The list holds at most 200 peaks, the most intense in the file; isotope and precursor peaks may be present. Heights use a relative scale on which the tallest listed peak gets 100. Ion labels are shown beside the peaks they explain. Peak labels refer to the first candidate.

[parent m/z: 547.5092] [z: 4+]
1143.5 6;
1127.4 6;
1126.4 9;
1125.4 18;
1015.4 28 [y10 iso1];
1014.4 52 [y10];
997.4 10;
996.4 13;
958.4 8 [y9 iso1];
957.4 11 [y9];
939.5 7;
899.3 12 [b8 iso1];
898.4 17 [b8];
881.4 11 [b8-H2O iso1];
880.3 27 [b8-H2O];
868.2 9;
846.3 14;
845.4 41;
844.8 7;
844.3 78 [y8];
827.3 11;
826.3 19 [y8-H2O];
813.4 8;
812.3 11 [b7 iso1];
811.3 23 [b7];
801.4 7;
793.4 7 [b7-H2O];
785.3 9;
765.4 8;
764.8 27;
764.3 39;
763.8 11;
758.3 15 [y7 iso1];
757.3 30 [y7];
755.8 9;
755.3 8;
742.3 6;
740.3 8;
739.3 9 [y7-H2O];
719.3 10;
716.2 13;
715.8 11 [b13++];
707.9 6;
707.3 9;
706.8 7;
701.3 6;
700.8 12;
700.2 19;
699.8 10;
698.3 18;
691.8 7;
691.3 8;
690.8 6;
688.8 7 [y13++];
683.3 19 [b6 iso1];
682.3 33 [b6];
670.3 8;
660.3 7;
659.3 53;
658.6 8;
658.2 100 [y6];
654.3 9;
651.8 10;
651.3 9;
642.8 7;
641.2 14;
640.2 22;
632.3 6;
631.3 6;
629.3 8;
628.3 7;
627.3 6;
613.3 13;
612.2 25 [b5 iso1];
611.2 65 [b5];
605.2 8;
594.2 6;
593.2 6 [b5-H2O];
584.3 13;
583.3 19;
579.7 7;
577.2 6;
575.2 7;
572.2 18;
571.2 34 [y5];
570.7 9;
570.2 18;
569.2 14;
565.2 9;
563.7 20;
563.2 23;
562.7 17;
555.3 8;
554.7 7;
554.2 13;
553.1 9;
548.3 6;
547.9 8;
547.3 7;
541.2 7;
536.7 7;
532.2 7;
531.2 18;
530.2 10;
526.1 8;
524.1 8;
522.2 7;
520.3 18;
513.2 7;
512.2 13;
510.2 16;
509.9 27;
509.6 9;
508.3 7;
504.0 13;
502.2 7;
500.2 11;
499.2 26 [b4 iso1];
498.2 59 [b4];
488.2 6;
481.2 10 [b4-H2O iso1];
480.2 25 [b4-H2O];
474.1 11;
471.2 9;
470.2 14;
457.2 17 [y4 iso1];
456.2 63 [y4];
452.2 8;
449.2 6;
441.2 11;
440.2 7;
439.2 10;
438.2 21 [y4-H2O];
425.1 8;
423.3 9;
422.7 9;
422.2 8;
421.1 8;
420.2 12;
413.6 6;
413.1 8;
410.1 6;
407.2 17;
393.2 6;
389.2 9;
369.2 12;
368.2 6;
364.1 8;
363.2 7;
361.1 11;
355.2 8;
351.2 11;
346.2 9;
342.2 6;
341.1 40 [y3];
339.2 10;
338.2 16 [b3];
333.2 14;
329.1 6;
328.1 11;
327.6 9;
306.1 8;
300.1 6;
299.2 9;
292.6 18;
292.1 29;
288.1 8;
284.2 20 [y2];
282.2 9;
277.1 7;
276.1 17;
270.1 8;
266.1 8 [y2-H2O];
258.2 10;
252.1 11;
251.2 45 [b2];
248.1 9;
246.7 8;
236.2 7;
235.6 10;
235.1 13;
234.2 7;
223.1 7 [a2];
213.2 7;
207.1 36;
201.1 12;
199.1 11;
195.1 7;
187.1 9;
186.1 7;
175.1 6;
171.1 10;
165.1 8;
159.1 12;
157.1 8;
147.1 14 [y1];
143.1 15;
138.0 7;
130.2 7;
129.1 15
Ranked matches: {"LHSC[Carbamidomethyl]IAESFQGLSVSDN[Deamidated]GHK": "99%"}
Modifications: carbamidomethylation on C4 and deamidation on N17 | Precursor error: +0.7 ppm | Matched intensity: 37% | Cleavages seen: 17 of 19 | Protein's organism: Trichodesmium erythraeum

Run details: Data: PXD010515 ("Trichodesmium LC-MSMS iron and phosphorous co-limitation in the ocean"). The sample comes from Trichodesmium erythraeum IMS101. The sample: strain: IMS101. The proteins had been digested by trypsin. MS used: Orbitrap Fusion. MS2 resolution: low (0.5 m/z tolerance).